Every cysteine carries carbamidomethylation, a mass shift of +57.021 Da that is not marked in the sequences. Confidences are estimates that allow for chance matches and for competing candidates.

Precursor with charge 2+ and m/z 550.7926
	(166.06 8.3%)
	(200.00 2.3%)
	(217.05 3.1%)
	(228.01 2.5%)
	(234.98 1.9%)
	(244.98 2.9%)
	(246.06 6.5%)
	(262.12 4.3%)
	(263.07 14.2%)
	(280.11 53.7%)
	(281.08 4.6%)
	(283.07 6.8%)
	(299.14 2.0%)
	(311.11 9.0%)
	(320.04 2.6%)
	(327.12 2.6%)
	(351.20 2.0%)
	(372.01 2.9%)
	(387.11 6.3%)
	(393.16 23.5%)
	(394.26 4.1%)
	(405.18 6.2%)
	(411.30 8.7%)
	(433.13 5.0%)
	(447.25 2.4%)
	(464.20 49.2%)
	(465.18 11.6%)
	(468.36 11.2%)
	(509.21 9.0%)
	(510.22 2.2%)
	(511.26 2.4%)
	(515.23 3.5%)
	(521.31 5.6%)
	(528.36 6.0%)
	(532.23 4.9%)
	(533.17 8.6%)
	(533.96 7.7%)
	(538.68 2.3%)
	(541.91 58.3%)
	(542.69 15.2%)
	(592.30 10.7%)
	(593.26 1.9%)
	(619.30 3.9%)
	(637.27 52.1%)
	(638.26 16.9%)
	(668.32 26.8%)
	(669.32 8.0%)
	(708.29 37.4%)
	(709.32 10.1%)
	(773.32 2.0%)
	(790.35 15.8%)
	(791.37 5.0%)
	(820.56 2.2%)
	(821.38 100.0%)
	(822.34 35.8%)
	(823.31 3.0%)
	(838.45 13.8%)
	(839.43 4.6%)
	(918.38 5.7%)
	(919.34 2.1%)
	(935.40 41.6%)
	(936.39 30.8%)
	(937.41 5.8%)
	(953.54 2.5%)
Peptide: FDGIFGLGFK (near certain)
Molecular formula: C55H77N11O13
Calculated mass: 1099.5702 Da
Share of listed intensity explained: 53%
Cleavages seen: 7 of 9
Interpreted peaks: 244.98 (b2-H2O), 263.07 (b2), 320.04 (b3), 351.20 (y3), 405.18 (a4), 433.13 (b4), 447.25 (y4-NH3), 464.20 (y4), 465.18 (y4 isotope), 468.36 (y9-H2O^2), 521.31 (y5), 541.91 (parent-H2O^2), 619.30 (b6-H2O), 637.27 (b6), 638.26 (b6 isotope), 668.32 (y6), 669.32 (y6 isotope), 821.38 (y8-NH3), 822.34 (y8-NH3 isotope), 838.45 (y8), 839.43 (y8 isotope), 953.54 (y9)

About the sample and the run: The protein sample was treated with trypsin for digestion. The spectra were recorded with CID fragmentation. The fragment scans are low resolution (about ±0.5 m/z).